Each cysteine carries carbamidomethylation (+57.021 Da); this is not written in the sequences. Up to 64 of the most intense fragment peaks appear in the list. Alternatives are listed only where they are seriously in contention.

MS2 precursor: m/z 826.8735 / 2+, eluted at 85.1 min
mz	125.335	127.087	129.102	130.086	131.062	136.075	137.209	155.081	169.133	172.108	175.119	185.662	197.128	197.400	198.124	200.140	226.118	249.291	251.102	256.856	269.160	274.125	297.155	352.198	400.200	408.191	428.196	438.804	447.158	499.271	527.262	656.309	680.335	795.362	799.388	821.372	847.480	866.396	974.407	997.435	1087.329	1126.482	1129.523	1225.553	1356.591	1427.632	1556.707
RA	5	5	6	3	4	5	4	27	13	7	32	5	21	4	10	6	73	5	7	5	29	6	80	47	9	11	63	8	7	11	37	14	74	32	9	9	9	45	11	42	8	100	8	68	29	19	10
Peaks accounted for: 127.087 = a2, 136.075 = imm Y, 155.081 = b2, 175.119 = y1, 198.124 = a3, 226.118 = b3, 269.160 = a4, 297.155 = b4, 400.200 = a5, 428.196 = b5, 499.271 = a6, 527.262 = b6, 656.309 = b7, 680.335 = y6, 795.362 = y7, 866.396 = y8, 997.435 = y9, 1126.482 = y10, 1225.553 = y11, 1356.591 = y12, 1427.632 = y13
Sequence: PGAAMVEMADGYAVDR, 0.99
Formula: C69H109N19O24S2
Matched intensity: 77%
Cleavages seen: 10 of 15
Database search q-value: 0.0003
Residues whose order the peaks leave open: P1-G2, G11-D15

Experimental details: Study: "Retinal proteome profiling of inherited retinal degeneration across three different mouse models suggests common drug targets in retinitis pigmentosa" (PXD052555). This one is from Mus musculus. Conditions of this sample: material: retina; genotype: wild type; health: healthy; time: postnatal day 38; setting: dark rearing to postnatal day 28, then cyclic light rearing for 9 days; sex: male. Proteolysis: trypsin. Fragmentation: HCD; instrument: Q Exactive.